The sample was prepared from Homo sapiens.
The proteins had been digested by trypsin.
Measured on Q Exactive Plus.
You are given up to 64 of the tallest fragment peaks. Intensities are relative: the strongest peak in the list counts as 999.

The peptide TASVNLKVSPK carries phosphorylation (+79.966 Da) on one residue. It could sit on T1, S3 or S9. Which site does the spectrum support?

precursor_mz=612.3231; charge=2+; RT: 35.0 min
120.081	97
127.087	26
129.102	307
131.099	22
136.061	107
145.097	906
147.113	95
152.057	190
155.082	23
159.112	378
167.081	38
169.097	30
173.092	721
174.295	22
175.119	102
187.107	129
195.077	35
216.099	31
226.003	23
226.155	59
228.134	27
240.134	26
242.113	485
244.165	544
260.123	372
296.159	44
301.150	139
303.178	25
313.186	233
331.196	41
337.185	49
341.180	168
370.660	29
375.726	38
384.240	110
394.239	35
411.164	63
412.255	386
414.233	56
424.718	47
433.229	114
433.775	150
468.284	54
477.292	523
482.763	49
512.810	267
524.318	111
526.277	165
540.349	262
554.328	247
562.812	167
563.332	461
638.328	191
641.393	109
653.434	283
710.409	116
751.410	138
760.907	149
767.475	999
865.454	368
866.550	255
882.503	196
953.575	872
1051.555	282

Position of the modification: S9. Written out: TASVNLKVS[Phospho]PK. What is seen for b(3) at 260.123, y(5) at 638.328 and y(7) at 865.454 fits S9 and does not fit S3. The ions b(2) at 173.092, b(3) at 260.123 and y(7) at 865.454 fit S9 and not T1.

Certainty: 0.99
Ion assignments: y(7)-H3PO4 (767.475); a(2) (145.097); y(9)-H3PO4 (953.575); b(2) (173.092); y(2) (244.165); y(9)-H3PO4(2+) (477.292); b(3)-H2O (242.113); precursor-H3PO4(2+) (563.332); y(4)-H3PO4 (412.255); internal-SV-CO (159.112); b(3) (260.123); y(7) (865.454); y(1)-H2O (129.102); y(6)-H3PO4 (653.434); y(9) (1051.555); y(10)-H3PO4(2+) (512.810); y(5)-H3PO4 (540.349); y(8)-H3PO4 (866.550); y(3)-H3PO4 (313.186); b(9)-H3PO4 (882.503); y(5) (638.328); b(4)-H2O (341.180); y(9)(2+) (526.277); y(8)-H3PO4(2+) (433.775); internal-SVN (301.150); y(6) (751.410); internal-SV (187.107); y(7)(2+) (433.229); y(7)-H3PO4(2+) (384.240); y(1) (147.113); y(3) (411.164); y(2)-H2O (226.155); internal-SVNL (414.233); y(8)(2+) (482.763); y(7)-NH3(2+) (424.718); internal-SV-H2O (169.097); internal-NL (228.134); b(2)-H2O (155.082)